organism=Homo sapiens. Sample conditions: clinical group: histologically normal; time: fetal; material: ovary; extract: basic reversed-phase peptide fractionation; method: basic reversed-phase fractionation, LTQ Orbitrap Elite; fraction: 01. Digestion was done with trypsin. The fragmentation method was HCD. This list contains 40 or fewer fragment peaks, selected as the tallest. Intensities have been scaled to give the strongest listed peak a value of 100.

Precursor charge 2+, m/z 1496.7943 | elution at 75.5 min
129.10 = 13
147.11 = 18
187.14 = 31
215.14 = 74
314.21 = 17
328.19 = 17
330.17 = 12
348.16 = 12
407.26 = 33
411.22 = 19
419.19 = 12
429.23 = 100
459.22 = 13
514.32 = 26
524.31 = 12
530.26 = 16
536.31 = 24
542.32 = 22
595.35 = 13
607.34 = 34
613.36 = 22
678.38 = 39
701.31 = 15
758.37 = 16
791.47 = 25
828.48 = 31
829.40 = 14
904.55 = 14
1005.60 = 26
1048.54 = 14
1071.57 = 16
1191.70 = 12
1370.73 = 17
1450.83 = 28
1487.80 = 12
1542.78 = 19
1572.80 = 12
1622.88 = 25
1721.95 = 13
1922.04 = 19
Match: TLVDIAKSQDAEVGDGTTSVTLLAAEFLK, probability 0.99
PTMs: none
Formula: C131H218N32O47
Theoretical neutral mass: 2991.5652 Da
Bond coverage: 19 of 28
Protein's organism: Homo sapiens
Annotation: y1-H2O+ at 129.10, y1+ at 147.11, a2+ at 187.14, b2+ at 215.14, b3+ at 314.21, int. LVD at 328.19, int. AEF at 348.16, y3+ at 407.26, b4-H2O+ at 411.22, int. AAEF at 419.19, b4+ at 429.23, int. KSQD at 459.22, a5+ at 514.32, b5-H2O+ at 524.31, y4+ at 536.31, b5+ at 542.32, b6-H2O+ at 595.35, y5+ at 607.34, b6+ at 613.36, y6+ at 678.38, y7+ at 791.47, b8+ at 828.48, y8+ at 904.55, y9+ at 1005.60, b10+ at 1071.57, y11+ at 1191.70, b13+ at 1370.73, y14+ at 1450.83, precursor-H2O++ at 1487.80, b15+ at 1542.78, y16+ at 1622.88, y17+ at 1721.95, y19+ at 1922.04